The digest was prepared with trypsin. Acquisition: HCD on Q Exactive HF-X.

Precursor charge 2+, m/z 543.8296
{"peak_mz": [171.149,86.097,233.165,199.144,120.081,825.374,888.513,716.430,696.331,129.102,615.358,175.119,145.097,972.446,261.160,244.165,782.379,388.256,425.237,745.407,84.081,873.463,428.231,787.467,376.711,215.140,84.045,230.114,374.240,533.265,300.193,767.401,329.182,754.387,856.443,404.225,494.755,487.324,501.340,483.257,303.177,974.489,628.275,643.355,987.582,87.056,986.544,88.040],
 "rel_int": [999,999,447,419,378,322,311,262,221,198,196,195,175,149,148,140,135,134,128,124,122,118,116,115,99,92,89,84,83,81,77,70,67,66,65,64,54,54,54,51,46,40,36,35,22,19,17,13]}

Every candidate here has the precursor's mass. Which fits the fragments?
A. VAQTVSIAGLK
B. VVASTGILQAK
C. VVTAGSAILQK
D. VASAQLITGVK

Answer: C
Matched b and y fragment ions: 3 for A, 3 for B, 8 for C and 2 for D.

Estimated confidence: 0.99
Peak assignments: 84.045: Q-17 immonium, 84.081: K-17 immonium, 86.097: L/I immonium, 129.102: y1-18, 171.149: a2, 199.144: b2, 230.114: internal-TAG, 300.193: b3, 329.182: internal-VTAG, 388.256: y3, 501.340: y4, 716.430: y7, 787.467: y8, 888.513: y9, 987.582: y10
Probably mixed in: IFEYETQR, charge 2, m/z 543.27; its peaks: 175.119: y1, 261.160: b2, 303.177: y2, 404.225: y3, 533.265: y4, 696.331: y5, 825.374: y6, 972.446: y7